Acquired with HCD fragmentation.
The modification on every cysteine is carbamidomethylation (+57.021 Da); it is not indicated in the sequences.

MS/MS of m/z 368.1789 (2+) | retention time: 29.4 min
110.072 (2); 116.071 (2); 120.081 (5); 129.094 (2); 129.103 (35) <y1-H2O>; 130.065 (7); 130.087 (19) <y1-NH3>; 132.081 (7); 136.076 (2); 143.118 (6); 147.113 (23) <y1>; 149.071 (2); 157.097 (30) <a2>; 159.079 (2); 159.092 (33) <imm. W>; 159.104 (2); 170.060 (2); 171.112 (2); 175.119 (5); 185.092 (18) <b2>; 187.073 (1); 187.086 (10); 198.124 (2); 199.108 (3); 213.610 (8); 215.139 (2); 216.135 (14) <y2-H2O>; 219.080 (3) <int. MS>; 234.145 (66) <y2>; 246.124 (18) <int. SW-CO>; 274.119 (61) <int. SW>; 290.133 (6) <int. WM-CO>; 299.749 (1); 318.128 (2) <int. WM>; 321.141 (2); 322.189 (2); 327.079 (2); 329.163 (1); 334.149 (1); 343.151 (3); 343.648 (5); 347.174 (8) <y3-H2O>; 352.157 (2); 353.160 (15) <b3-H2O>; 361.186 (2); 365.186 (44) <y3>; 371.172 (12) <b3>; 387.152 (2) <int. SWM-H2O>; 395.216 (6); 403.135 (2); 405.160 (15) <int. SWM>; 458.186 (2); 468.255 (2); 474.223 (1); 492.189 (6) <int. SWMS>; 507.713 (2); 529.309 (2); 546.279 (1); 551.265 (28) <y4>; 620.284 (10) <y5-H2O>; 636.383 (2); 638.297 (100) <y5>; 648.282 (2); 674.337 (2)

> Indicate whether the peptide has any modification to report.
No modification to report.

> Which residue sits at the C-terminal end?
It is lysine (K).

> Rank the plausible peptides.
{"PSWMSK": "99%"}

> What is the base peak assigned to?
For m/z 638.297, the assignment is y5: the last 5 residues (SWMSK), charge 1+.

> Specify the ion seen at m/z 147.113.
m/z 147.113, ion y1, the last residue (K), charge 1+.

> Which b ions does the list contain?
b2 and b3.